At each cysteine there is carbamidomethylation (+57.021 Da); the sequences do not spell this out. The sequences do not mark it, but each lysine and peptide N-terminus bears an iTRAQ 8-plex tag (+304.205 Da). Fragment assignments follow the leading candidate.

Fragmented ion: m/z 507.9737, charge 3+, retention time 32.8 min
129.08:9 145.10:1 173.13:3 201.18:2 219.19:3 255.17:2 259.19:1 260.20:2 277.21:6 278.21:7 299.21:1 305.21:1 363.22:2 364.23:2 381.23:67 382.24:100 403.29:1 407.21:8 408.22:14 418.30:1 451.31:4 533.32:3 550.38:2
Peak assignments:
tag ion: 305.21
y4-NH3^2+: 381.23
b1: 418.30
y1: 451.31
b2: 533.32
y2: 550.38
Possible peptides:
  LDPNEVVK - 95%
Mods: only the fixed ones | Backbone bonds with an ion: 4 of 7 | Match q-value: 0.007 | Protein match: Projectin (C7M84_009915, A0A423T5K0) | Residues: 79-86 | Observed mass: 1520.899 Da | Residues the ladder does not order: P3-V6

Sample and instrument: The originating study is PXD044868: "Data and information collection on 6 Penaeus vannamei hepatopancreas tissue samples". This sample is of Penaeus vannamei origin. Experimental condition: material: hepatopancreas; treatment: white spot syndrome virus infection; time: 12 h post infection. Cleaved with trypsin. The data come from Q Exactive HF.